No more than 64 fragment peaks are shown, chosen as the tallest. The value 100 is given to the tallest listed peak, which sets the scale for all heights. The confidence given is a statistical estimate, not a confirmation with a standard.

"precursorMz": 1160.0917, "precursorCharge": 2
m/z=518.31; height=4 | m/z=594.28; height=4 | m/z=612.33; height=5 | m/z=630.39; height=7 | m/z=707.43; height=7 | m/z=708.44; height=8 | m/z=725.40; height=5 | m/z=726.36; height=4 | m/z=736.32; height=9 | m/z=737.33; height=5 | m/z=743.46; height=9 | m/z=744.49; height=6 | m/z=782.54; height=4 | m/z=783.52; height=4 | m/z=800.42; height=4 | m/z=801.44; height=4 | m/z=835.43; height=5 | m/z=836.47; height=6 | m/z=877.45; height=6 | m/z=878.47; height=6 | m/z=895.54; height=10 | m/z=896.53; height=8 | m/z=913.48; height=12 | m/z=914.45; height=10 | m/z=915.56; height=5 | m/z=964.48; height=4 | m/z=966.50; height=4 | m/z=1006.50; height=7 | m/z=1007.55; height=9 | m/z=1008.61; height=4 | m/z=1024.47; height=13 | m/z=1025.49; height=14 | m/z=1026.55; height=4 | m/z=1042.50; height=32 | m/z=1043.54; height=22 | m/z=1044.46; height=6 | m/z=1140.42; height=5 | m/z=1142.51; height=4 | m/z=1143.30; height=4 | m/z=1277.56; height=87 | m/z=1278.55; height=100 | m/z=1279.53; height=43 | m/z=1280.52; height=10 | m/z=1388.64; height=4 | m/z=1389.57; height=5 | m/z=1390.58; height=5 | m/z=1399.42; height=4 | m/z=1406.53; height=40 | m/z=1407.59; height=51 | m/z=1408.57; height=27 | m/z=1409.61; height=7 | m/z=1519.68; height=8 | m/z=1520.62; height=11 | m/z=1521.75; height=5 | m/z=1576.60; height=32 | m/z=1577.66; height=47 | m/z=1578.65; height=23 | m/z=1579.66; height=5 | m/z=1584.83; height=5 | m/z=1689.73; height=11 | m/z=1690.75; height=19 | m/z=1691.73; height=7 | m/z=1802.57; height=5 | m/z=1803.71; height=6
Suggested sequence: STSLQILGLEPSEEISMETVR
Estimated confidence: strong, 90%
Elemental formula: C98H167N25O37S
Precursor mass error: +0.6 ppm
Protein: ER membrane protein complex subunit 1 (CGI_10002987, K1RUM2)
Species: Magallana gigas
Residues the ladder does not order: S1-I6, P11-E13, I15-R21
Peak assignments:
612.33,b6-H2O
725.40,b7-H2O
743.46,b7
744.49,b7 M+1
800.42,b8
835.43,y7
895.54,b9-H2O
913.48,b9
964.48,y8
1024.47,b10-H2O
1025.49,b10-NH3
1026.55,b10-NH3 M+1
1042.50,b10
1043.54,b10 M+1
1277.56,y11
1388.64,y12-H2O
1389.57,y12-NH3
1390.58,y12-NH3 M+1
1406.53,y12
1519.68,y13
1576.60,y14
1689.73,y15

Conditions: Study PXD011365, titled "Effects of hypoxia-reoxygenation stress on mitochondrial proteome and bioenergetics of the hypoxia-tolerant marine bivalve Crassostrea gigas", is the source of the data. Biological source: Magallana gigas. Experimental condition: material: gill mitochondria; extract: phosphoprotein-enriched mitochondrial proteins. The digest was prepared with trypsin. Fragment tolerance: 0.5 m/z.